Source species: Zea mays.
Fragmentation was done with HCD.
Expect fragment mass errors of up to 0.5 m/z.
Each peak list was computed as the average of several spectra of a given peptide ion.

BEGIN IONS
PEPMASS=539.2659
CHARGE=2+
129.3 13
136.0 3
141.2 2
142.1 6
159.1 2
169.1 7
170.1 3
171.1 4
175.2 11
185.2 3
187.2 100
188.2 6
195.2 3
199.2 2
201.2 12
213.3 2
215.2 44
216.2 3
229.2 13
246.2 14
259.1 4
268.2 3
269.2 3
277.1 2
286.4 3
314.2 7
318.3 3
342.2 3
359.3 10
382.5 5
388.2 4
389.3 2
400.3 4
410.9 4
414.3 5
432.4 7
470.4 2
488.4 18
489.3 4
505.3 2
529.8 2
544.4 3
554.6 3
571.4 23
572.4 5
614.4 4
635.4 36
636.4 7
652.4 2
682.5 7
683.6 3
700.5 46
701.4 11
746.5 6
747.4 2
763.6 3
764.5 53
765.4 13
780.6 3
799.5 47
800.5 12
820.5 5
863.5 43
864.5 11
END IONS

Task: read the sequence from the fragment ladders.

The precursor at m/z 539.2659, charge 2+, has a neutral mass of 1076.517 Da.

The y series goes from the C-terminus, and its starting value is water plus a proton (19.018):
y1 175.2: +156.2 = R
y2 246.2: +71.0 = A
y3 359.3: +113.1 = L/I
y4 488.4: +129.1 = E
y5 635.4: +147.0 = possibly F, or M(+15.99)
y6 764.5: +129.1 = E
y7 863.5: +99.0 = V
From the final y ion to the full peptide (MH+): 214.0 = a gap that may be D + V, or L/I + T (this step gives no order)

b ladder as read from the N-terminus, with a proton (1.007) as the base:
b2 215.2: +214.2 = a gap that may be D + V, or L/I + T (this step gives no order)
b3 314.2: +99.0 = V

These singly charged ions give only part of the sequence: <gap 214.2>VE<gap 147.0>ELAR. Leu and Ile weigh the same, so both are written L.

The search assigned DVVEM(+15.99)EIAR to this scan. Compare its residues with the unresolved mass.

214.2 Da is DV, whose residues add up to 214.095.
147.0 Da is M(+15.99), whose residues add up to 147.035.
Its calculated mass is 1076.517 Da, and the precursor gives 1076.517.

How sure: 99%
Identified fragments:
* 175.2 = y1+
* 187.2 = a2+
* 215.2 = b2+
* 229.2 = y2-NH3+
* 246.2 = y2+
* 314.2 = b3+
* 318.3 = y5++
* 342.2 = y3-NH3+
* 359.3 = y3+
* 470.4 = y4-H2O+
* 488.4 = y4+
* 489.3 = y4+ M+1
* 635.4 = y5+
* 636.4 = y5+ M+1
* 746.5 = y6-H2O+
* 764.5 = y6+
* 765.4 = y6+ M+1
* 863.5 = y7+
* 864.5 = y7+ M+1